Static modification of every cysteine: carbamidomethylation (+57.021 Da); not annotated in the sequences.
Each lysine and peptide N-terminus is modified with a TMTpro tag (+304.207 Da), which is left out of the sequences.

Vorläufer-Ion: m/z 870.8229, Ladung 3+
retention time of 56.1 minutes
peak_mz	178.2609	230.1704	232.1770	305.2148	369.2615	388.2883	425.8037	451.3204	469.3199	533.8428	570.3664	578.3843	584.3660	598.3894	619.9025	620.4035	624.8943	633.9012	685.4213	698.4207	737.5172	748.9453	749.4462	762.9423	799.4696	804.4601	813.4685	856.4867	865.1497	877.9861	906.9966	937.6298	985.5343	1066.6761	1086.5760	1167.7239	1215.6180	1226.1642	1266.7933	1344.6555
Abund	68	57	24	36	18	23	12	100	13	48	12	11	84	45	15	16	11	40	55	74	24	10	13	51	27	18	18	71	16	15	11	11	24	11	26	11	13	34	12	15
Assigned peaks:
mz,ion
305.2148,whole tag
369.2615,b1(2+)
425.8037,b2(2+)
451.3204,y1
469.3199,b3(2+)
533.8428,b4(2+)
584.3660,b5(2+)
598.3894,y2
624.8943,b6-H2O(2+)
633.9012,b6(2+)
685.4213,y3
698.4207,b7(2+)
737.5172,b1
762.9423,b8(2+)
799.4696,y4
804.4601,b9-H2O(2+)
813.4685,b9(2+)
856.4867,y5
865.1497,precursor-NH3(3+)
877.9861,b10(2+)
937.6298,b3
985.5343,y6
1066.6761,b4
1086.5760,y7
1167.7239,b5
1215.6180,y8
1266.7933,b6
1344.6555,y9
Best hit: KLSETVEETEGNSFK - secure
Mods: only the fixed ones
Molecular formula: C96[13C]21H191N21[15N]6O38
Precursor mass error: +3.8 ppm
Share of listed intensity explained: 75%
From protein: Titin (Ttn, A2ASS6)
Residues: 9142-9156
Taxon: Mus musculus
Observed mass: 2609.447 Da
Stretches of unproven order: none

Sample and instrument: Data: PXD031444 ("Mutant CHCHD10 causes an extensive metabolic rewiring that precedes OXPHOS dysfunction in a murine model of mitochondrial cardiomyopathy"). The sample material stems from Mus musculus. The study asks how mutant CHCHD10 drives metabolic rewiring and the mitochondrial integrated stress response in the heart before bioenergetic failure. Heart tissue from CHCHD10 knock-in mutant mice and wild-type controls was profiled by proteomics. Experimental condition: material: heart. Digestion: trypsin. Data were collected with HCD fragmentation on Orbitrap Fusion Lumos.